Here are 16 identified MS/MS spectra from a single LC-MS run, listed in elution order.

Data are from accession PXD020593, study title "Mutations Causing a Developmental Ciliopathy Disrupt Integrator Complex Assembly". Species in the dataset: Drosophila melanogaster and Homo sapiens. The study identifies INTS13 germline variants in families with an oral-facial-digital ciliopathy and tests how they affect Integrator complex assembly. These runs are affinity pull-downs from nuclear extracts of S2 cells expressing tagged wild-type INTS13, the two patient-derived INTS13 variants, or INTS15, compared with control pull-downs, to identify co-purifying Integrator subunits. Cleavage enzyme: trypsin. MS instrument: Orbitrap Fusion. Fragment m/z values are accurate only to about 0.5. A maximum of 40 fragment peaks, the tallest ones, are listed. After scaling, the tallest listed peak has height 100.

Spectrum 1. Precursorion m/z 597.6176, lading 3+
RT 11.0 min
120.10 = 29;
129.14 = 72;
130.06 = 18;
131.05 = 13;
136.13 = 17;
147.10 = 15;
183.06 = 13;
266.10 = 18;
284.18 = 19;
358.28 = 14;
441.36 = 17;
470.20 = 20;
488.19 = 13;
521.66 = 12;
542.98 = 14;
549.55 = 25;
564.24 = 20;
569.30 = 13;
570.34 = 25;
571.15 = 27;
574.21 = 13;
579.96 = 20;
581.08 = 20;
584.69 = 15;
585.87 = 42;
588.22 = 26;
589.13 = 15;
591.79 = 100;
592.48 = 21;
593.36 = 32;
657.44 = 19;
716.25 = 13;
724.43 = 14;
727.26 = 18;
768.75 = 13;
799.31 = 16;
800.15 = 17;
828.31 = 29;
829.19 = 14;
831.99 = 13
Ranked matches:
* QSDFKPIM(ox)TEQGEHK, probability 0.99
Mods: oxidation on M8 | Calculated mass: 1789.8305 Da | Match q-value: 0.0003 | Taxon: Drosophila melanogaster | Observed mass: 1789.831 Da
Fragment ions:
591.79	prec-H2O 3+
129.14	y1-H2O
593.36	y10 2+
120.10	imm(F)
828.31	y7
588.22	b5-H2O or b10-H2O 2+
470.20	y4
657.44	y11 2+
284.18	y2
727.26	y6
266.10	y2-H2O
147.10	y1
829.19	y7 isotope
831.99	y14 2+
488.19	y8 2+

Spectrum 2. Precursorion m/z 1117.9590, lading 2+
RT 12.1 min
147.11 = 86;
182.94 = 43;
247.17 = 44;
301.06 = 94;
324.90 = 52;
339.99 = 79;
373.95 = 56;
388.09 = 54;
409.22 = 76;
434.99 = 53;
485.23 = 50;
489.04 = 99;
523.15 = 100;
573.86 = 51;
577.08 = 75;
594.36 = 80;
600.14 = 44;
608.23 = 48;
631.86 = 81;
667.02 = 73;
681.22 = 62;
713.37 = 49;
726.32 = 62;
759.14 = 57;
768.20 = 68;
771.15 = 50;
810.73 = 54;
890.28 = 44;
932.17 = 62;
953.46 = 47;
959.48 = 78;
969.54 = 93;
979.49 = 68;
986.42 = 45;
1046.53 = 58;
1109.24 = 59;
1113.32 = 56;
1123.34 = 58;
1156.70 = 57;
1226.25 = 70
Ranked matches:
* SGC(cam)SNAESNSQSEDTSANYVK, probability 0.90
Mods: carbamidomethylation on C3 | Calculated mass: 2233.9029 Da | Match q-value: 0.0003 | Taxon: Drosophila melanogaster | Observed mass: 2233.903 Da
Fragment ions:
523.15	y4
489.04	b5-NH3
147.11	y1
594.36	y5
409.22	y3
577.08	b6
681.22	y6
1109.24	prec-H2O 2+
373.95	b4-H2O
1113.32	y10
890.28	b9-NH3

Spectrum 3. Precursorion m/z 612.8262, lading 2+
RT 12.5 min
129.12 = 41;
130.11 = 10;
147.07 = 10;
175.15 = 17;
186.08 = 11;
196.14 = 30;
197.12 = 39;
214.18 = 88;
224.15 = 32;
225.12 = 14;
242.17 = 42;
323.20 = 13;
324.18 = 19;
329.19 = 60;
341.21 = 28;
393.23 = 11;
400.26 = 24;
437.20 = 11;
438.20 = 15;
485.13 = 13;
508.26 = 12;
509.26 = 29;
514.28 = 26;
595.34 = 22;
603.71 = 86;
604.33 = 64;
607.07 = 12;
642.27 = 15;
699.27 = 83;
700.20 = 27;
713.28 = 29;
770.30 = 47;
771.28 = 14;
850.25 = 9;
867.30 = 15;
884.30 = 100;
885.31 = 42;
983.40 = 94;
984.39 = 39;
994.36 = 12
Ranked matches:
* QLVNAGQNAPGR, probability 0.99
Mods: none | Calculated mass: 1223.6371 Da | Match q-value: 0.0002 | Taxon: Drosophila melanogaster | Observed mass: 1223.638 Da
Fragment ions:
884.30	y9
983.40	y10
214.18	a2
603.71	prec-H2O 2+
699.27	y7
329.19	y3
770.30	y8
885.31	y9 isotope
242.17	b2
984.39	y10 isotope
224.15	b2-H2O
509.26	b5-NH3
341.21	b3
700.20	y7 isotope
514.28	y5
400.26	y4
324.18	b3-NH3
175.15	y1
867.30	y9-NH3
438.20	b4-NH3
642.27	y6
771.28	y8 isotope
323.20	b3-H2O
508.26	b5-H2O
437.20	b4-H2O

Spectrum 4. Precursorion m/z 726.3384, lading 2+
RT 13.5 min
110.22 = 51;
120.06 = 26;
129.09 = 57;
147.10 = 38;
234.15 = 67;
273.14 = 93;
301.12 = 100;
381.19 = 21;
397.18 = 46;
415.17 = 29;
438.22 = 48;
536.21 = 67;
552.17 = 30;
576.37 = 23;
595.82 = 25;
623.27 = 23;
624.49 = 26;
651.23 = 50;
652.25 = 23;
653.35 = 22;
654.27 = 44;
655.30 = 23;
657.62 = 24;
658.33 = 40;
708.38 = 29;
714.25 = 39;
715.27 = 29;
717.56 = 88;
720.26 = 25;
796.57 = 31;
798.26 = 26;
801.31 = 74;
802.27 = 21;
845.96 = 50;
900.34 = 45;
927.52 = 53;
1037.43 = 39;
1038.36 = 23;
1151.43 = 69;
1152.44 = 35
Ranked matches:
* HYNHVFSEGFSK, probability 0.99
Mods: none | Calculated mass: 1450.6630 Da | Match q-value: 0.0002 | Taxon: Drosophila melanogaster | Observed mass: 1450.662 Da
Fragment ions:
301.12	b2
273.14	a2
717.56	prec-H2O 2+
801.31	y7
1151.43	y10
234.15	y2
536.21	b9 2+
129.09	y1-H2O
651.23	b5
438.22	y4
397.18	b3-H2O
900.34	y8
654.27	y6
1037.43	y9
147.10	y1
1152.44	y10 isotope
552.17	b4
415.17	b3
798.26	b6
120.06	imm(F)
657.62	y11 2+
655.30	y6 isotope
623.27	a5
576.37	y10 2+
1038.36	y9 isotope
652.25	b5 isotope
381.19	y3
802.27	y7 isotope

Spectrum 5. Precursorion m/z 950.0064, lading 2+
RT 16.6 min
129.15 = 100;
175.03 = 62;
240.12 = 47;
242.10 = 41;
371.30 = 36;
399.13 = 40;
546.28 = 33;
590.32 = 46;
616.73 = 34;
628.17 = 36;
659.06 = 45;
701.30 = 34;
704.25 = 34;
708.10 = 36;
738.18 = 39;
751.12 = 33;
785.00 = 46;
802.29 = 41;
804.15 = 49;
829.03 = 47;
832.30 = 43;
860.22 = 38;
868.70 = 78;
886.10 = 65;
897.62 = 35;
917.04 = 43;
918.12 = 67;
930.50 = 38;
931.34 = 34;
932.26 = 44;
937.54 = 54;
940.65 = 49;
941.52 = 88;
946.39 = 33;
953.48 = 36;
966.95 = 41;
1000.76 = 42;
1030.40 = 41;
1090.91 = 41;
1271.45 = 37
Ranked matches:
* KIKEEPLDGDDIGTLQK, probability 0.90
Mods: none | Calculated mass: 1897.9997 Da | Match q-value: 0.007 | Observed mass: 1897.998 Da
Fragment ions:
129.15	y1-H2O
886.10	y16 2+
940.65	prec-H2O 2+
242.10	b2
1271.45	y12
953.48	b8
628.17	b5
946.39	y9
546.28	y5

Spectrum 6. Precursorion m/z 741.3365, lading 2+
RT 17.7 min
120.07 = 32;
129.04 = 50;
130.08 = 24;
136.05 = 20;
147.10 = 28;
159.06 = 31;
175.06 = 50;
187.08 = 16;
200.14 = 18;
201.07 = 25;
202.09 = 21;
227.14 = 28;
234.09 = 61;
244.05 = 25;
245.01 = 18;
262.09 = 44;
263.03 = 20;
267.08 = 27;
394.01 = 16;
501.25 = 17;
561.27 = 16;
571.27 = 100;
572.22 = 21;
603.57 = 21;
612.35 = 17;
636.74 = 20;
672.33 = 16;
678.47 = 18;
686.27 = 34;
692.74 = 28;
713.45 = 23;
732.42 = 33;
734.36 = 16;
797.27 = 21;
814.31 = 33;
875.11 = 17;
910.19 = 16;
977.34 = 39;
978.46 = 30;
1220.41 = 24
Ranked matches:
* NFDQYQDPAVER, probability 0.99
Mods: none | Calculated mass: 1480.6583 Da | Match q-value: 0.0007 | Taxon: Drosophila melanogaster | Observed mass: 1480.658 Da
Fragment ions:
571.27	y5
234.09	a2
175.06	y1
262.09	b2
977.34	y8
686.27	y6
732.42	prec-H2O 2+
814.31	y7
120.07	imm(F)
978.46	y8 isotope
244.05	b2-H2O
1220.41	y10
797.27	y7-NH3
572.22	y5 isotope
136.05	imm(Y)

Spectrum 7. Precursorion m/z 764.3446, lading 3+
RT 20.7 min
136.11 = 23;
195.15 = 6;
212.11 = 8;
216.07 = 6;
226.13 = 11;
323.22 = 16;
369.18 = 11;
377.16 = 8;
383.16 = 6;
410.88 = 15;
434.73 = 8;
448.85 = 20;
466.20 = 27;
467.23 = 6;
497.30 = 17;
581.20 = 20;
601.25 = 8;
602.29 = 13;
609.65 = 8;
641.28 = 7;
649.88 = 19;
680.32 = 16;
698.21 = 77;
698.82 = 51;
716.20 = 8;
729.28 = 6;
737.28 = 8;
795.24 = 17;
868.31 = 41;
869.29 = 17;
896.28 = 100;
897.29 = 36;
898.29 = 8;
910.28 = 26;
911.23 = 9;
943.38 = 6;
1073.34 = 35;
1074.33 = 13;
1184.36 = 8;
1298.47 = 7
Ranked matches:
* YGRPQYMPPQYDDVDAYGR, probability 0.99
Mods: none | Calculated mass: 2290.0113 Da | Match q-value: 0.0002 | Observed mass: 2290.012 Da
Fragment ions:
896.28	b7
698.21	y12 2+
868.31	a7
897.29	b7 isotope
1073.34	y9
466.20	y4
910.28	y8
581.20	y5
448.85	b7 2+
649.88	y11 2+
795.24	y7
497.30	b8 2+
680.32	y6
1074.33	y9 isotope
602.29	b5
911.23	y8 isotope
737.28	a6
609.65	b10 2+
1184.36	y10-NH3
1298.47	y11
467.23	y4 isotope
383.16	b6 2+

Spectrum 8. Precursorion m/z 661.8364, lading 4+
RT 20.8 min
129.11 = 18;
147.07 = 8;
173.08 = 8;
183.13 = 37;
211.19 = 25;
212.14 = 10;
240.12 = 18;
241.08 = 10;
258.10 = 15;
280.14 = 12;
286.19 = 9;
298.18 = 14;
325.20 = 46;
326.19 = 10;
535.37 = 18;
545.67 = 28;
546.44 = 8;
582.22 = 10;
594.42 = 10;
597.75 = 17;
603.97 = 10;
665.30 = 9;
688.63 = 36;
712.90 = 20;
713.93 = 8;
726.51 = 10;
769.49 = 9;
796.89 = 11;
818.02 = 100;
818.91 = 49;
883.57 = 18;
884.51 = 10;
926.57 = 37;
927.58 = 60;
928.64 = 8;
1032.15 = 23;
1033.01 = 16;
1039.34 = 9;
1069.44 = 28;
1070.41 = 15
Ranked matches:
* EQPLNPLSMPLSMHPHAVAHANPR, probability 0.99
Mods: none | Calculated mass: 2643.3162 Da | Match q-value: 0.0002 | Observed mass: 2643.316 Da
Fragment ions:
818.02	y15 2+
926.57	y17 2+
688.63	y19 3+
1069.44	y10
1032.15	y19 2+
712.90	y13 2+
883.57	y16 2+
240.12	b2-H2O
535.37	y10 2+
1070.41	y10 isotope
258.10	b2
726.51	y20 3+
603.97	y11 2+ or b16 3+
582.22	b5
594.42	y5
769.49	y14 2+
665.30	y6

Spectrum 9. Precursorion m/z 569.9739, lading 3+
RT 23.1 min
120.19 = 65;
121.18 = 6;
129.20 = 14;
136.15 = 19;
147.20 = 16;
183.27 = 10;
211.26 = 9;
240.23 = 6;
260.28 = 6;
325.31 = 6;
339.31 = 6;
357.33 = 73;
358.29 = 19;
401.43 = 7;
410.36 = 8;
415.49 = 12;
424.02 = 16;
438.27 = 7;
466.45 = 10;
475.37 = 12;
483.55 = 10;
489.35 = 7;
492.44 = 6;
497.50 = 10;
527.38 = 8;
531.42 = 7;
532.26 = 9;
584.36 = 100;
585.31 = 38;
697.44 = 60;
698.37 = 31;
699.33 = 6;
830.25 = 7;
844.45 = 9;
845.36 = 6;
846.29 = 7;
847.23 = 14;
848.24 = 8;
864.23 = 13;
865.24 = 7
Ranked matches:
* QKEYSNNFLGGLPLK, probability 0.99
Mods: none | Calculated mass: 1706.8992 Da | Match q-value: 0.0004 | Taxon: Drosophila melanogaster | Observed mass: 1706.900 Da
Fragment ions:
584.36	y6
357.33	y3
120.19	imm(F)
697.44	y7
585.31	y6 isotope
698.37	y7 isotope
358.29	y3 isotope
136.15	imm(Y)
424.02	b7-H2O 2+ or b7-NH3 2+
147.20	y1
129.20	b2 2+ or y1-H2O
864.23	b7
497.50	b8-H2O 2+
844.45	y8
532.26	b4-NH3
527.38	y5
865.24	b7 isotope
846.29	b7-H2O
845.36	y8 isotope
339.31	y3-H2O
240.23	b2-NH3
260.28	y2

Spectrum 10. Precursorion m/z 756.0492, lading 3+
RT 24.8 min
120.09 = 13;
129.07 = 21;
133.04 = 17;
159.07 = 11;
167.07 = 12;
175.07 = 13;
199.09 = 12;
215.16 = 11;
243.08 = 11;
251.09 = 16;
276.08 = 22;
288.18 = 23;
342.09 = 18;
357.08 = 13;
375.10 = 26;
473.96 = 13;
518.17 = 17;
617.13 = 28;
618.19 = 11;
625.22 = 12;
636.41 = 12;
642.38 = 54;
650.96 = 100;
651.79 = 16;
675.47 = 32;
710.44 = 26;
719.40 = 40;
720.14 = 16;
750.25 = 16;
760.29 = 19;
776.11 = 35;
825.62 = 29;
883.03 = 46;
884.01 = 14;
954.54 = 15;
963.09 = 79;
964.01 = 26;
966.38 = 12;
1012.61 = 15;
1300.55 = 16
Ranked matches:
* (pyro)-QMVC(cam)DVLHPGLSSVNKTEIR, probability 0.99
Mods: cyclisation to pyroglutamate on the N-terminus and carbamidomethylation on C4 | Calculated mass: 2265.1246 Da | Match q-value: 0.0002 | Taxon: Drosophila melanogaster | Observed mass: 2265.126 Da
Fragment ions:
650.96	y12 2+
963.09	y17 2+
642.38	y17 3+
883.03	y16 2+
719.40	y13 2+
776.11	y14 2+
675.47	y18 3+
825.62	y15 2+
617.13	b5
710.44	y13-H2O 2+
288.18	y2
760.29	y6
342.09	b3
518.17	y4
1300.55	y12
750.25	prec-H2O 3+
1012.61	y18 2+
175.07	y1
966.38	b8
618.19	b5 isotope
243.08	b2

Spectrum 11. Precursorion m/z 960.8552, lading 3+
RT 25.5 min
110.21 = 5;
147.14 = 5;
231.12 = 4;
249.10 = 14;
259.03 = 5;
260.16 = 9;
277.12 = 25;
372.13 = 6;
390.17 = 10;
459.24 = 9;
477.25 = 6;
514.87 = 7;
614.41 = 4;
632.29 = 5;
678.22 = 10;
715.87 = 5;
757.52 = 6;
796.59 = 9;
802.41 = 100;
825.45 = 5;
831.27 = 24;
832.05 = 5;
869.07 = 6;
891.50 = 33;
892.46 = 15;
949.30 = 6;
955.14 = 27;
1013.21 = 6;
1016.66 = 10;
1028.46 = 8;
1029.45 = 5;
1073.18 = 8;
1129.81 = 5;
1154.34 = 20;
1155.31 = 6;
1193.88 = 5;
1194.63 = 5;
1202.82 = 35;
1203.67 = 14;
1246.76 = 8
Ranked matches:
* EFLSPPANHGQLLFTSLHPVQGHILK, probability 0.90
Mods: none | Calculated mass: 2879.5446 Da | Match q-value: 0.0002 | Taxon: Drosophila melanogaster | Observed mass: 2879.544 Da
Fragment ions:
802.41	y22 3+
1202.82	y22 2+
891.50	y8
955.14	prec-H2O 3+
277.12	b2
1154.34	y21 2+
892.46	y8 isotope
249.10	a2
390.17	b3
260.16	y2
459.24	b4-H2O
1028.46	y9
514.87	y9 2+
372.13	b3-H2O
1013.21	y18 2+
477.25	b4
1029.45	y9 isotope
147.14	y1
110.21	imm(H)
259.03	b2-H2O

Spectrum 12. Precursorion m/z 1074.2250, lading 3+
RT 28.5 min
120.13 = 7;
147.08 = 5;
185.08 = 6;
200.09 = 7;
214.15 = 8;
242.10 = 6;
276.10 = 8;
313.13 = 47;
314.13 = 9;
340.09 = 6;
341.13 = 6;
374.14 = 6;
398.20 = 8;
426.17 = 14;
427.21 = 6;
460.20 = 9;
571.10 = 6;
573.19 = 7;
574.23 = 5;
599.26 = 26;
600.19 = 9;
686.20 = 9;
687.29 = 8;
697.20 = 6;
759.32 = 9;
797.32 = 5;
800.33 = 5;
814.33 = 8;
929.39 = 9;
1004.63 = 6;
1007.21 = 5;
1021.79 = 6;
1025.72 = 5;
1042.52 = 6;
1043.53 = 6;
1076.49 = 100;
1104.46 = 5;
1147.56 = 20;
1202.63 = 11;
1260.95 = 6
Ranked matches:
* IAQLFQVQSGNVVNHTALEELDQSPQNLK, probability 0.99
Mods: none | Calculated mass: 3219.6524 Da | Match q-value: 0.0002 | Taxon: Drosophila melanogaster | Observed mass: 3219.653 Da
Fragment ions:
313.13	b3
599.26	y5
1147.56	y21 2+
426.17	b4
759.32	y21-H2O 3+ or y21-NH3 3+
929.39	y8
686.20	y6
600.19	y5 isotope
398.20	a4
814.33	y7
573.19	b5
120.13	imm(F)
185.08	b2
374.14	y3
242.10	y2-H2O
1042.52	y9
800.33	b7
1025.72	b19 2+
147.08	y1
797.32	y7-NH3

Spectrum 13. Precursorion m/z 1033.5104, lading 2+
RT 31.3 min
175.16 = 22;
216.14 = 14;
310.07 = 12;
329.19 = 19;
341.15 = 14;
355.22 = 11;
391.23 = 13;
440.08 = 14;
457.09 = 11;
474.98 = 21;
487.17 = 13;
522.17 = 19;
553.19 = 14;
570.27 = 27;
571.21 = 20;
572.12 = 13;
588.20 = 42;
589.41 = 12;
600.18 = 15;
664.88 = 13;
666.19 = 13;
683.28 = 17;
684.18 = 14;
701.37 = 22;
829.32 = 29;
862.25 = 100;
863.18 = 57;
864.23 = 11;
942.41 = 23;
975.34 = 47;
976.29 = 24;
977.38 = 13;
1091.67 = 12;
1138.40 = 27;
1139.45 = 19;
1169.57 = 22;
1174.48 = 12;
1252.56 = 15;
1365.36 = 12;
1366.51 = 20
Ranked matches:
* TSATNLIINYLPQDMTDR, probability 0.99
Mods: none | Calculated mass: 2065.0150 Da | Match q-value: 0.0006 | Taxon: Drosophila melanogaster | Observed mass: 2065.006 Da
Fragment ions:
862.25	y7
863.18	y7 isotope
975.34	y8
588.20	b6
570.27	b6-H2O
1138.40	y9
976.29	y8 isotope
175.16	y1
701.37	b7
474.98	b5
1139.45	y9 isotope
522.17	y4
683.28	b7-H2O
1252.56	y10
391.23	y3
457.09	b5-H2O

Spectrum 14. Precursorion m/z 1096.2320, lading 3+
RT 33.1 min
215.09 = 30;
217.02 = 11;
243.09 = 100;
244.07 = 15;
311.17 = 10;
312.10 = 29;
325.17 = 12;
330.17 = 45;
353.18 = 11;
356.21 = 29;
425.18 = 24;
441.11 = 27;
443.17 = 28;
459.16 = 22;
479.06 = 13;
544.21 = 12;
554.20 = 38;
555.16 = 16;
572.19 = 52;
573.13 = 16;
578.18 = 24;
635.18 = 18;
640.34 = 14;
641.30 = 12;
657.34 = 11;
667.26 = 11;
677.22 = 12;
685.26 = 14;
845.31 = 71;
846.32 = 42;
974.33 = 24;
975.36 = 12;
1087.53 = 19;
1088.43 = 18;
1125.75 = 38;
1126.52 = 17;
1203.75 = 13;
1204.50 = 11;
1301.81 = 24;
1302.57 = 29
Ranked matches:
* LEISELPVGVWTQNYKENVLEPLSNGTEK, probability 0.90
Mods: none | Calculated mass: 3285.6769 Da | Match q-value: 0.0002 | Taxon: Drosophila melanogaster | Observed mass: 3285.674 Da
Fragment ions:
243.09	b2
845.31	y8
572.19	b5
846.32	y8 isotope
554.20	b5-H2O
1125.75	y19 2+
215.09	a2
356.21	b3
443.17	b4
974.33	y9
1301.81	y23 2+
425.18	b4-H2O
1087.53	y10
635.18	y6
573.13	b5 isotope
555.16	b5-H2O isotope
685.26	b6
1203.75	y21 2+
544.21	a5 or y10 2+
975.36	y9 isotope
667.26	b6-H2O
657.34	a6

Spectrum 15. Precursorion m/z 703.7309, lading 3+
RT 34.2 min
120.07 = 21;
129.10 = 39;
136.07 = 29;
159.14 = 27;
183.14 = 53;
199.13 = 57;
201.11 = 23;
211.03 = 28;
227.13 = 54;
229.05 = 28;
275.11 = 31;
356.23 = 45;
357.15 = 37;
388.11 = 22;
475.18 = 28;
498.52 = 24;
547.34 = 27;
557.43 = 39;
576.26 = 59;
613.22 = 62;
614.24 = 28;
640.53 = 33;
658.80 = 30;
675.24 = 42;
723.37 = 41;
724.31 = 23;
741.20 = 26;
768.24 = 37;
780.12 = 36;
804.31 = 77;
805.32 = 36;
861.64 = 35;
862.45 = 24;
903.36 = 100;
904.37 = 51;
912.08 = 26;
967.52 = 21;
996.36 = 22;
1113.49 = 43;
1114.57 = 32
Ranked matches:
* LIEVGQQIDPIVEVTSLAGK, probability 0.99
Mods: none | Calculated mass: 2108.1729 Da | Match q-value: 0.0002 | Taxon: Drosophila melanogaster | Observed mass: 2108.171 Da
Fragment ions:
903.36	y9
804.31	y8
576.26	y6
199.13	a2
227.13	b2
904.37	y9 isotope
356.23	b3
1113.49	y11
675.24	y7
557.43	y11 2+
768.24	b7
805.32	y8 isotope
861.64	b16 2+
1114.57	y11 isotope
275.11	y3
475.18	y5
547.34	b10 2+
388.11	y4
996.36	b9

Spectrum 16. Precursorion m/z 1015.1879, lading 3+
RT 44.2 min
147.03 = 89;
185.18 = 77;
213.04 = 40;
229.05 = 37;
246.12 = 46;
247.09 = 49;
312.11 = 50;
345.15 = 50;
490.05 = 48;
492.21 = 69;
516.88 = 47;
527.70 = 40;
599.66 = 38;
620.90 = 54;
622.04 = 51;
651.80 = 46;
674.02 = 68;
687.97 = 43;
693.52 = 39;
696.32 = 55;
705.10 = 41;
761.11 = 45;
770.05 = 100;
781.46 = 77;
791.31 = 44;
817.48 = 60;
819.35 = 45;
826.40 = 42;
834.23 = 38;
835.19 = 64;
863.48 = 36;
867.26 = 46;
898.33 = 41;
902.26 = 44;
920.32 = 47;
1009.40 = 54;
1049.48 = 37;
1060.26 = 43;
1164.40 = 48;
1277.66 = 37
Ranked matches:
* VLAGSPPQSILDDVQM(ox)VLDEEAEVFVVK, probability 0.90
Mods: oxidation on M16 | Calculated mass: 3042.5471 Da | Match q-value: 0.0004 | Taxon: Drosophila melanogaster | Observed mass: 3042.542 Da
Fragment ions:
147.03	y1
492.21	y4
1009.40	prec-H2O 3+
345.15	y3
1164.40	y10
920.32	y8
246.12	y2
761.11	b15 2+
819.35	b9-H2O
791.31	y7
687.97	b14-H2O 2+
826.40	y14 2+
213.04	b2
834.23	b16 2+
1277.66	y11
1049.48	y9